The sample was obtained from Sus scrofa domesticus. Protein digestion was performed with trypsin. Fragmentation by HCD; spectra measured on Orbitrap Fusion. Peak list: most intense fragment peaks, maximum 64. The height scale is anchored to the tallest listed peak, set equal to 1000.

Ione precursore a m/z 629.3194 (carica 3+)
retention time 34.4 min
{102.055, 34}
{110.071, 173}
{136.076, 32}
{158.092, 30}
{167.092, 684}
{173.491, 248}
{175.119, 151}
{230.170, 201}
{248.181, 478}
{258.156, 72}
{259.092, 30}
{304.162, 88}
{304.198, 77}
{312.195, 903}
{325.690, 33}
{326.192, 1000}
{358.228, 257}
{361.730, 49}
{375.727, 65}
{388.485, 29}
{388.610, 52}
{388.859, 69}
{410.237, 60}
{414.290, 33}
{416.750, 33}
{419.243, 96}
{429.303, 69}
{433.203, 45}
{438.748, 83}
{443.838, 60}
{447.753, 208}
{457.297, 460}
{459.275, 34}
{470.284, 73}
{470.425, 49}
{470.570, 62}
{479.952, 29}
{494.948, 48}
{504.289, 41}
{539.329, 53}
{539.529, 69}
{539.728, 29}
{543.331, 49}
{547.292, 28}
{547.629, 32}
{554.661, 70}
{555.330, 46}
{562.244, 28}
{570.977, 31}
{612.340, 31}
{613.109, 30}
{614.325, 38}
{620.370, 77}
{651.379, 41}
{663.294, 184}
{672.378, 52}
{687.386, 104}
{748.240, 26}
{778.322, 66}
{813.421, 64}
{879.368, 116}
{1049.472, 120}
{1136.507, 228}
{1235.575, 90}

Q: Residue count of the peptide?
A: Number of residues: 14.

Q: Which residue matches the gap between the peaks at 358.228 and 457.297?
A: Observed 99.069, residue mass 99.068, matched to valine (V).

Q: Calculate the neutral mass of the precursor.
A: Computed: 1884.936 Da. Method: (m/z − 1.00728) × 3.

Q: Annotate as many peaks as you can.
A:
| m/z | ion |
|---|---|
| 175.12 | y1 |
| 304.16 | y2 |
| 433.20 | y3 |
| 562.24 | y4 |
| 663.29 | y5 |
| 778.32 | y6 |
| 879.37 | y7 |
| 1049.47 | y9 |
| 1136.51 | y10 |
| 1235.58 | y11 |
| 358.23 | b1 |
| 457.30 | b2 |
| 651.38 | b3 |
| 326.19 | b3^2 |
| 375.73 | b4^2 |
| 419.24 | b5^2 |
| 447.75 | b6^2 |
| 158.09 | y1-NH3 |
| 410.24 | b5-H2O^2 |
| 438.75 | b6-H2O^2 |
| 429.30 | a2 |
| 259.09 | int(EE) |
| 102.06 | immonium E |
| 110.07 | immonium H |
| 230.17 | cleaved tag |

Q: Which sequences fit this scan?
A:
1. [TMT6plex]-QVH[Carbamidomethyl]VSGITDTEEER (fairly high, 90%)

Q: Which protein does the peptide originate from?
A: Myomesin-1 (MYOM1, A0A480KXA1), residues 149 to 162; the same sequence is also encoded elsewhere (other genes: 2).

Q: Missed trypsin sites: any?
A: Count: 0.

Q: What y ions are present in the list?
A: y1, y2, y3, y4, y5, y6, y7, y9, y10 and y11.